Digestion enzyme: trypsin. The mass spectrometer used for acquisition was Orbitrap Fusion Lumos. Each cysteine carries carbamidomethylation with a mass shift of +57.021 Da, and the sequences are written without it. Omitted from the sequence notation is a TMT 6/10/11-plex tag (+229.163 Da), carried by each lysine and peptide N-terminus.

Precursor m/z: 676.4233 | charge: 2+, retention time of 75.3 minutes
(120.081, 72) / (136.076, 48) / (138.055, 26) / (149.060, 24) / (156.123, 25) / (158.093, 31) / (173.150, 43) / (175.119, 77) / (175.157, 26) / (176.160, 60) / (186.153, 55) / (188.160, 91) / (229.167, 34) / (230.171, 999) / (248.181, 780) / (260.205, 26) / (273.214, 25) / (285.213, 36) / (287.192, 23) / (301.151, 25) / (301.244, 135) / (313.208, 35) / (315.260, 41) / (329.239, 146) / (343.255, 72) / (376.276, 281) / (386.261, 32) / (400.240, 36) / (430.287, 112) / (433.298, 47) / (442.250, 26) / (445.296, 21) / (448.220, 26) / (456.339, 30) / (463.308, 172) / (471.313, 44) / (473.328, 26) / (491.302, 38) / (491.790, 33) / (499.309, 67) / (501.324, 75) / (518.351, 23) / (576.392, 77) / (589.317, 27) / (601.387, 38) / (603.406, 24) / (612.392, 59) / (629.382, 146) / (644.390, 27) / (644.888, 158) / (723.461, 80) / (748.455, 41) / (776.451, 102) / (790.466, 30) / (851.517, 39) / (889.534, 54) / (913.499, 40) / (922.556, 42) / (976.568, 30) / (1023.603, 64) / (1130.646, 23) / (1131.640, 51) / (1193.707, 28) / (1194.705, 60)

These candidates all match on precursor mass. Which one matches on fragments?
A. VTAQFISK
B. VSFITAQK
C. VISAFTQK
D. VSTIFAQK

A, that is, VTAQFISK. The b and y ion matches total 14 for A, 4 for B, 4 for C and 4 for D.

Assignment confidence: 0.99
Peak annotations:
230.171  tag ion
376.276  y1+
463.308  y2+
629.382  b4+
329.239  b1+
301.244  a1+
430.287  b2+
776.451  b5+
723.461  y4+
576.392  y3+
501.324  b3+
120.081  imm(F)
1023.603  y7+
889.534  b6+
922.556  y6+
748.455  a5+
851.517  y5+
601.387  a4+
976.568  b7+
448.220  internal TAQF
473.328  a3+
301.151  internal TAQ
445.296  y2-H2O+